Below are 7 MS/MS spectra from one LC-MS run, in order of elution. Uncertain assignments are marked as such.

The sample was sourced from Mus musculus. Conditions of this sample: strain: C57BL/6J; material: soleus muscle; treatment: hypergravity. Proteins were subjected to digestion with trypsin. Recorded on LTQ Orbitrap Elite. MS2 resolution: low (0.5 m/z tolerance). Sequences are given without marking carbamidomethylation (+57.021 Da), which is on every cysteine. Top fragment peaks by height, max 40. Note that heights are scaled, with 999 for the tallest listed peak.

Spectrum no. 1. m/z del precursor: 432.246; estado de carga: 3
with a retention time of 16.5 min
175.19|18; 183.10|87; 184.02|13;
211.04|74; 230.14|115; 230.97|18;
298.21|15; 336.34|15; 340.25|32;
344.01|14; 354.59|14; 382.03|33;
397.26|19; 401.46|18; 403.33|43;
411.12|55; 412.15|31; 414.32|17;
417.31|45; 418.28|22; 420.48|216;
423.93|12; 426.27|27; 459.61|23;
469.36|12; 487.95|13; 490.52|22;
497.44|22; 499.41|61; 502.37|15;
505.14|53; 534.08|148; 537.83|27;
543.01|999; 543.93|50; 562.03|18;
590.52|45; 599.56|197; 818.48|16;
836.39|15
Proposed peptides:
1. PLSGTPAPN[Deamidated]KRR (secure)
Mods: deamidation on N9 | Share of listed intensity explained: 73% | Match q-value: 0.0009 | Order not shown by the fragments: G4-T5, P6-N9, K10-R12
Annotation:
175.19|18 = none; 183.10|87 = a2+; 184.02|13 = none;
211.04|74 = b2+; 230.14|115 = y3++; 230.97|18 = none;
298.21|15 = none; 336.34|15 = none; 340.25|32 = none;
344.01|14 = none; 354.59|14 = none; 382.03|33 = none;
397.26|19 = none; 401.46|18 = none; 403.33|43 = none;
411.12|55 = none; 412.15|31 = none; 414.32|17 = none;
417.31|45 = none; 418.28|22 = none; 420.48|216 = y7++;
423.93|12 = none; 426.27|27 = precursor-H2O+++; 459.61|23 = none;
469.36|12 = none; 487.95|13 = none; 490.52|22 = none;
497.44|22 = none; 499.41|61 = y9++; 502.37|15 = none;
505.14|53 = none; 534.08|148 = y10-H2O++; 537.83|27 = none;
543.01|999 = y10++; 543.93|50 = none; 562.03|18 = none;
590.52|45 = y11-H2O++; 599.56|197 = y11++; 818.48|16 = none;
836.39|15 = none

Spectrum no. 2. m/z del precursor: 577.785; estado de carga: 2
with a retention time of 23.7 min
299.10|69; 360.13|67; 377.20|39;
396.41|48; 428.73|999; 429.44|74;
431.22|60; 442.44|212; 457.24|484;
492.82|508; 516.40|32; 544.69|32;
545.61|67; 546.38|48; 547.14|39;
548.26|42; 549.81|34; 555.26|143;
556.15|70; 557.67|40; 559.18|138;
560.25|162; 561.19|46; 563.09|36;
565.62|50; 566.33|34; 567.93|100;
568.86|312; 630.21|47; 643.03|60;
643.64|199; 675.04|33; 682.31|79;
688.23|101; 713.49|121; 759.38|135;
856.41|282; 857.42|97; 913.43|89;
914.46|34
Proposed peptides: no peptide assigned

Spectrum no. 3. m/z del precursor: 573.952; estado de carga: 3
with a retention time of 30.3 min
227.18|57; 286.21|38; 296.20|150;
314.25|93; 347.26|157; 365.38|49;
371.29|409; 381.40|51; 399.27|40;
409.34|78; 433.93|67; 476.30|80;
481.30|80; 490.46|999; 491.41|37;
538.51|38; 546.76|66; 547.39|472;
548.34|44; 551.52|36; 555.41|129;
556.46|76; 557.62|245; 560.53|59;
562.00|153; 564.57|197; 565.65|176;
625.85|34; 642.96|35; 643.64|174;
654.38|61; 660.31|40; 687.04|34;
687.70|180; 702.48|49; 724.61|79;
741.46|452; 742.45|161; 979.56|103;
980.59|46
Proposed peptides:
1. GARGEPGPSGLP[Oxidation]GPP[Oxidation]GER (outside chance)
Annotation:
227.18|57 = none; 286.21|38 = none; 296.20|150 = none;
314.25|93 = a4+; 347.26|157 = none; 365.38|49 = none;
371.29|409 = y7++; 381.40|51 = none; 399.27|40 = none;
409.34|78 = none; 433.93|67 = b10++; 476.30|80 = none;
481.30|80 = b11-H2O++; 490.46|999 = b11++; 491.41|37 = none;
538.51|38 = none; 546.76|66 = b12++; 547.39|472 = none;
548.34|44 = none; 551.52|36 = none; 555.41|129 = none;
556.46|76 = none; 557.62|245 = none; 560.53|59 = none;
562.00|153 = none; 564.57|197 = none; 565.65|176 = none;
625.85|34 = none; 642.96|35 = none; 643.64|174 = none;
654.38|61 = none; 660.31|40 = none; 687.04|34 = none;
687.70|180 = none; 702.48|49 = none; 724.61|79 = none;
741.46|452 = y7+; 742.45|161 = y7+ isotope; 979.56|103 = b11+;
980.59|46 = b11+ isotope

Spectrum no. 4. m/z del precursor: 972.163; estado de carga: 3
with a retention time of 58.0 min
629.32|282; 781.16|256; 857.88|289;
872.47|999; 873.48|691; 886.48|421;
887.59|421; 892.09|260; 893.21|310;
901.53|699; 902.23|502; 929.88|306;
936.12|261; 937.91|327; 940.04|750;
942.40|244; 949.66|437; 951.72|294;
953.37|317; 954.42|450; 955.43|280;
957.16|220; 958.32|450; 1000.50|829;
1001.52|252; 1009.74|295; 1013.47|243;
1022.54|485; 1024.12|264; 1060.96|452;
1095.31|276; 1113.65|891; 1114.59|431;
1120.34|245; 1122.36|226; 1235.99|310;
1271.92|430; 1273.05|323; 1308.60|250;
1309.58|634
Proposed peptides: none found

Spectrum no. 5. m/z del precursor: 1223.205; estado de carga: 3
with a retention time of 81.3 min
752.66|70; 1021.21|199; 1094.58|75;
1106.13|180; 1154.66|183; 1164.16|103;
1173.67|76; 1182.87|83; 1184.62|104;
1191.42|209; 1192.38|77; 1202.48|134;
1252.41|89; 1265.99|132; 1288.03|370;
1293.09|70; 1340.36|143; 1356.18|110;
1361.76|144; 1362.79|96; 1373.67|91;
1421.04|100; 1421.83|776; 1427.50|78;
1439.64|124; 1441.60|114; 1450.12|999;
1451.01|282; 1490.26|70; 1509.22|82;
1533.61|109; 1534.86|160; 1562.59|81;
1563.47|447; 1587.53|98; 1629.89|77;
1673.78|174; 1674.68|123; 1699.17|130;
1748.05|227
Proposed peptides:
1. GSQGSQGPAGPP[Oxidation]GPP[Oxidation]GPP[Oxidation]GPP[Oxidation]GVSGGGYDFGFEGDFYR (outside chance)
Annotation:
752.66|70 = none; 1021.21|199 = none; 1094.58|75 = b13+;
1106.13|180 = none; 1154.66|183 = none; 1164.16|103 = none;
1173.67|76 = none; 1182.87|83 = y23++; 1184.62|104 = none;
1191.42|209 = b14+; 1192.38|77 = b14+ isotope; 1202.48|134 = none;
1252.41|89 = y10+; 1265.99|132 = b29++; 1288.03|370 = y25++;
1293.09|70 = none; 1340.36|143 = none; 1356.18|110 = none;
1361.76|144 = b16+; 1362.79|96 = b16+ isotope; 1373.67|91 = none;
1421.04|100 = y28++; 1421.83|776 = none; 1427.50|78 = none;
1439.64|124 = none; 1441.60|114 = b32++ or b17-NH3+; 1450.12|999 = y29++;
1451.01|282 = none; 1490.26|70 = none; 1509.22|82 = none;
1533.61|109 = y31++; 1534.86|160 = b34++; 1562.59|81 = y32++;
1563.47|447 = none; 1587.53|98 = none; 1629.89|77 = none;
1673.78|174 = y15+; 1674.68|123 = y15+ isotope; 1699.17|130 = none;
1748.05|227 = none

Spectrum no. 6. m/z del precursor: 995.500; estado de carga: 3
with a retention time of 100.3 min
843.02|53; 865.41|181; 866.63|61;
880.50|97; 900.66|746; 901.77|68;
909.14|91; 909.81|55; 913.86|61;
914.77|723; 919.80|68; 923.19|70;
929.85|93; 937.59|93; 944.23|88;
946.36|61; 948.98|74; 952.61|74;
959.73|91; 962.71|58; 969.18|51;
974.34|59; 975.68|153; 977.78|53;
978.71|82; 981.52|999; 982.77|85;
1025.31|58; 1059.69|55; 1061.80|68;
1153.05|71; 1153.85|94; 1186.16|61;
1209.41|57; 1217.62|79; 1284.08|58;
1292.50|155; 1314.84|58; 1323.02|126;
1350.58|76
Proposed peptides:
1. VGSPPLEK[Carbamyl]FNIWGGSLSLGHPFGATGCR (outside chance)
Annotation:
843.02|53 = none; 865.41|181 = y8+; 866.63|61 = none;
880.50|97 = y17++; 900.66|746 = none; 901.77|68 = none;
909.14|91 = none; 909.81|55 = none; 913.86|61 = none;
914.77|723 = y25+++; 919.80|68 = none; 923.19|70 = none;
929.85|93 = none; 937.59|93 = none; 944.23|88 = none;
946.36|61 = none; 948.98|74 = none; 952.61|74 = none;
959.73|91 = none; 962.71|58 = none; 969.18|51 = none;
974.34|59 = none; 975.68|153 = none; 977.78|53 = none;
978.71|82 = none; 981.52|999 = b9-NH3+; 982.77|85 = none;
1025.31|58 = none; 1059.69|55 = none; 1061.80|68 = none;
1153.05|71 = y21++; 1153.85|94 = none; 1186.16|61 = none;
1209.41|57 = none; 1217.62|79 = y22++; 1284.08|58 = none;
1292.50|155 = none; 1314.84|58 = none; 1323.02|126 = y24++;
1350.58|76 = none

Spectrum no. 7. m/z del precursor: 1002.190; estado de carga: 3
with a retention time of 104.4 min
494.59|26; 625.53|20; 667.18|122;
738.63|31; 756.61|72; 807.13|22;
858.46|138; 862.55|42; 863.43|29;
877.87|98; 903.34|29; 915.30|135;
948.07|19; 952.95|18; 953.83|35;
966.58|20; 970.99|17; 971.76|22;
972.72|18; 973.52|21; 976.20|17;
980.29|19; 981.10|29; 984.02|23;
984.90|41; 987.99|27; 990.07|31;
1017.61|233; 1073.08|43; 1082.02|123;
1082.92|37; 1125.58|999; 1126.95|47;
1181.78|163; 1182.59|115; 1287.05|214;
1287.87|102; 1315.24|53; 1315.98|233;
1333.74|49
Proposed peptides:
1. FDLGPLLSEPLVLYNQNLSNRPSFN[Deamidated]R (outside chance)
2. FDLGPLLSEPLVLYNQNLSN[Deamidated]RPSFNR (outside chance)
3. FDLGPLLSEPLVLYNQN[Deamidated]LSNRPSFNR (outside chance)
4. FDLGPLLSEPLVLYN[Deamidated]QNLSNRPSFNR (outside chance)
Annotation, taking the likeliest candidate:
494.59|26 = none; 625.53|20 = b6-H2O+; 667.18|122 = none;
738.63|31 = none; 756.61|72 = b7+; 807.13|22 = none;
858.46|138 = y22+++; 862.55|42 = y14++; 863.43|29 = none;
877.87|98 = none; 903.34|29 = none; 915.30|135 = y24+++;
948.07|19 = none; 952.95|18 = none; 953.83|35 = none;
966.58|20 = none; 970.99|17 = none; 971.76|22 = none;
972.72|18 = none; 973.52|21 = none; 976.20|17 = none;
980.29|19 = none; 981.10|29 = none; 984.02|23 = none;
984.90|41 = none; 987.99|27 = none; 990.07|31 = none;
1017.61|233 = none; 1073.08|43 = none; 1082.02|123 = y18++;
1082.92|37 = none; 1125.58|999 = none; 1126.95|47 = none;
1181.78|163 = y20++; 1182.59|115 = none; 1287.05|214 = y22++;
1287.87|102 = none; 1315.24|53 = y23++; 1315.98|233 = none;
1333.74|49 = y11+